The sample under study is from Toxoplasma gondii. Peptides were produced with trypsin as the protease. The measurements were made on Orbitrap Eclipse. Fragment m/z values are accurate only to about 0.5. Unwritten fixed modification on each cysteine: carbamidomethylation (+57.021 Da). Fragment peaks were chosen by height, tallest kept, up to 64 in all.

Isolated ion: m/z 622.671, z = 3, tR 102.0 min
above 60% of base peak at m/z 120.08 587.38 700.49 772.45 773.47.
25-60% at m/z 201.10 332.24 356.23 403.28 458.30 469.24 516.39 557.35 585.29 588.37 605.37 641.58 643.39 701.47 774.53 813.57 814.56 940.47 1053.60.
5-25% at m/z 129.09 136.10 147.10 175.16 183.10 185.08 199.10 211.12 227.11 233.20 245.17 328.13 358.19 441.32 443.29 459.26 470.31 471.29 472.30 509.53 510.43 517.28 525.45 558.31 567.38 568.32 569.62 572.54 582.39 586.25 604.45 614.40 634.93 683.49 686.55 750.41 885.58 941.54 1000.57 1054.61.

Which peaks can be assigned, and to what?
mz,ion
700.49,y7
587.38,y6
813.57,y8
516.39,y5
585.29,b7
701.47,y7 isotope
588.37,y6 isotope
940.47,b10
469.24,b6-17
1053.60,b11
332.24,y3
641.58,y12^2
557.35,a7
403.28,y4
814.56,y8 isotope
568.32,b7-17
567.38,b7-18
358.19,b4
941.54,b10 isotope
1054.61,b11 isotope
683.49,y7-17
517.28,y5 isotope
147.10,y1

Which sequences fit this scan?
GGDQGAVPEEILLALAGQK [0.99]

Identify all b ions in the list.
b4, b7, b10 and b11.